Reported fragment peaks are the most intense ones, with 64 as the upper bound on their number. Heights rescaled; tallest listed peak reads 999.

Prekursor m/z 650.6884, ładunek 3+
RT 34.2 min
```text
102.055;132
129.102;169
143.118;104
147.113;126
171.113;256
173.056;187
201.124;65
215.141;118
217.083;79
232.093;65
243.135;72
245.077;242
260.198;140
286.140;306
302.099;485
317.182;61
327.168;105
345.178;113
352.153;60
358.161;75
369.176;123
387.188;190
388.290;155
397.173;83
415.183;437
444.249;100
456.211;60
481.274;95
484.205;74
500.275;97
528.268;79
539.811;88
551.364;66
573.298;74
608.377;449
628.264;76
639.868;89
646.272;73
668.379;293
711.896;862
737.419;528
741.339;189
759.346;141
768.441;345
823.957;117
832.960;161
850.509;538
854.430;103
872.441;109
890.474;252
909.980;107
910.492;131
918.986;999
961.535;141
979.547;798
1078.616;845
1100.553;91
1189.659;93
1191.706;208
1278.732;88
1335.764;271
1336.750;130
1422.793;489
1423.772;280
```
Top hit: IGDEISGSIVELEGYKLK, confident, 99%
Elemental formula: C87H144N20O30
Calculated monoisotopic mass: 1949.0357 Da
Precursor mass error: +3.9 ppm
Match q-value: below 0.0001
Protein match: Small ribosomal subunit protein eS6 (rps6e, Q6LXY7)
Position in protein: 30-47
Peak labels:
918.986  y17²⁺
711.896  y13²⁺
1078.616  y9
979.547  y8
850.509  y7
737.419  y6
1422.793  y13
302.099  internal GDE
608.377  y5
415.183  b4
768.441  y14²⁺
286.140  b3
668.379  y12²⁺
1335.764  y12
171.113  b2
890.474  y16²⁺
245.077  internal DE
1191.706  y10
387.188  a4
741.339  b8-H2O
173.056  internal GD
129.102  y1-H2O
832.960  y15²⁺
388.290  y3
961.535  y8-H2O
759.346  b8
260.198  y2
102.055  E immonium
147.113  y1
215.141  internal EI-CO
823.957  y15-H2O²⁺
345.178  internal ISGS
872.441  b9
909.980  y17-H2O²⁺
143.118  a2
854.430  b9-H2O
500.275  a5
481.274  y8-H2O²⁺
1100.553  b11
639.868  y11²⁺
539.811  y9²⁺
1278.732  y11
397.173  b4-H2O
528.268  b5
217.083  internal DE-CO
358.161  internal DEI
243.135  internal EI
551.364  y4
201.124  internal IS
232.093  internal SGS

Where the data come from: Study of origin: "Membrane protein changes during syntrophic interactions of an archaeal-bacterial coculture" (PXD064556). Species listed for the study: Nitratidesulfovibrio vulgaris str. Hildenborough and Methanococcus maripaludis S2. Experimental condition: treatment: monoculture; material: whole cells; medium: CCMA medium, anaerobic, 37 °C; time: stationary phase. The peptides come from proteins digested with trypsin. Fragmentation by HCD; spectra measured on Orbitrap Exploris 480.